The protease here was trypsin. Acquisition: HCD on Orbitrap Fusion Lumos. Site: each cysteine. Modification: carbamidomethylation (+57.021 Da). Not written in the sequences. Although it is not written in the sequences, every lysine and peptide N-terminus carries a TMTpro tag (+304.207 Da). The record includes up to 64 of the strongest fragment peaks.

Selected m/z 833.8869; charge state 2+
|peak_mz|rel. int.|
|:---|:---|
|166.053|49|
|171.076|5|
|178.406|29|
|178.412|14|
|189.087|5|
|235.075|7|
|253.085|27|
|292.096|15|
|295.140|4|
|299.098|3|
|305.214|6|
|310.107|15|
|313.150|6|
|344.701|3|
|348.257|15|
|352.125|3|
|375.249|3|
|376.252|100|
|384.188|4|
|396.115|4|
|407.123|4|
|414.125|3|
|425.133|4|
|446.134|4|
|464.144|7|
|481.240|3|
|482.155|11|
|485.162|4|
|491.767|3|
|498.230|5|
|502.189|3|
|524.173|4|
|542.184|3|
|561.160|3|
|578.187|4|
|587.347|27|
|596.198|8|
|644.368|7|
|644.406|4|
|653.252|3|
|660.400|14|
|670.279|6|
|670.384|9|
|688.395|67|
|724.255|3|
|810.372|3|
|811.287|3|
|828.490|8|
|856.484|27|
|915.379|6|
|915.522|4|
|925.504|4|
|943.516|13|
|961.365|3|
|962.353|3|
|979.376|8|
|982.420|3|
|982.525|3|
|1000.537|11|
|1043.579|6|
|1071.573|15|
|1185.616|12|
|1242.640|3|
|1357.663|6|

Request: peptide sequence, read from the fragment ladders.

From precursor m/z 833.8869 and charge 2+, the neutral mass comes to 1665.759 Da.

Start at 19.018 (water plus a proton) and follow the y series from the C-terminus:
y1 166.053: +147.035 = M(+15.99)
y2 253.085: +87.032 = S
y3 310.107: +57.022 = G
y4 425.133: +115.026 = D
y5 482.155: +57.022 = G
y6 596.198: +114.043 = N
y ion 724.255: +128.057 = a gap consistent with Q, or A + G
y ion 811.287: +87.032 = S
y ion 979.376: +168.089 = a gap consistent with A + P
What is left from the last y ion to MH+: 687.39 = a gap that this step does not resolve

b series, reading in from the N-terminus, initial value a proton (1.007):
b1 376.252: +375.245 = A with the terminal +304.21
b3 587.347: +211.095 = a gap consistent with N + P
b4 688.395: +101.048 = T
b6 856.484: +168.089 = a gap consistent with A + P
b7 943.516: +87.032 = S
b8 1000.537: +57.021 = G
b9 1071.573: +71.036 = A
b10 1185.616: +114.043 = N
b11 1242.640: +57.024 = G
b12 1357.663: +115.023 = D
Subtract the last b ion from the whole peptide (MH+, less water): 291.09 = a gap that this step does not resolve

That gives A<211.095>T<168.089>SGANGDGSM[Oxidation]; these steps do not settle the rest.

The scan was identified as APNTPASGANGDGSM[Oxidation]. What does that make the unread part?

PN weighs 211.096, for the gap of 211.095.
PA weighs 168.090, for the gap of 168.089.
Calculated mass 1665.759 Da; observed 1665.759 Da.

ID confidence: 99%
Annotation:
376.252	b1+
688.395	b4+
166.053	y1+
856.484	b6+
253.085	y2+
587.347	b3+
348.257	a1+
310.107	y3+
292.096	y3-H2O+
1071.573	b9+
660.400	a4+
943.516	b7+
1185.616	b10+
1000.537	b8+
482.155	y5+
670.384	b4-H2O+
979.376	y11+
596.198	y6+
828.490	a6+
235.075	y2-H2O+
464.144	y5-H2O+
1043.579	a9+
313.150	PNT internal
1357.663	b12+
305.214	tag ion
915.379	y11-CH4SO+
189.087	y2-CH4SO+
498.230	PASGAN internal
407.123	y4-H2O+
578.187	y6-H2O+
915.522	a7+
384.188	NTPA internal
925.504	b7-H2O+
425.133	y4+
295.140	PNT-H2O internal
811.287	y9+
962.353	y11-NH3+
961.365	y11-H2O+
1242.640	b11+
982.525	b8-H2O+
481.240	PNTPA internal
724.255	y8+